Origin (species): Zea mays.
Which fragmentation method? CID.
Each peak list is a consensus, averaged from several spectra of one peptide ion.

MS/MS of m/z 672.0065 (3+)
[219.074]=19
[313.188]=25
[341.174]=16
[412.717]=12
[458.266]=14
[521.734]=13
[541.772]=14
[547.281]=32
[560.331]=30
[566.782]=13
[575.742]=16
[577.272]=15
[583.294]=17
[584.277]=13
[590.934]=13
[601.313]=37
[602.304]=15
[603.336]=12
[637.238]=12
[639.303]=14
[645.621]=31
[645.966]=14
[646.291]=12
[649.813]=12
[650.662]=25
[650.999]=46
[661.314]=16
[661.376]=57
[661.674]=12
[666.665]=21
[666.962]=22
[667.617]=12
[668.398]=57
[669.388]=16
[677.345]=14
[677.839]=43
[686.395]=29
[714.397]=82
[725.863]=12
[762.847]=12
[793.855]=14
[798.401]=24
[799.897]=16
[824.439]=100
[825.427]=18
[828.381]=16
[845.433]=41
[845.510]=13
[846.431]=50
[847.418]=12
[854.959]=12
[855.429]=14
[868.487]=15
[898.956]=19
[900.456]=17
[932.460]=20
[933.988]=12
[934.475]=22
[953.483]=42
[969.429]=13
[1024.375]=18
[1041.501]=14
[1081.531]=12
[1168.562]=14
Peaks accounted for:
- y5+, 560.331
- y6+, 661.376
- y7+, 824.439
- y7++, 412.717
- y8+, 953.483
- y9++, 541.772
- b5+, 601.313
- b6+, 714.397
- b7+, 845.433
- b8+, 932.460
- b14++, 828.381
- b3-H2O+, 341.174
- b5-H2O+, 583.294
- b5-NH3+, 584.277
- b13-NH3++, 762.847
- a6+, 686.395
Putative peptide: KETLELMSQ(+0.98)EYTSNVIK (confidence 0.99)
PTMs: deamidation on Q9; Elemental formula: C87H144N20O32S; Theoretical neutral mass: 2012.9976 Da; Matched intensity: 37%; Cleavages seen: 9 of 16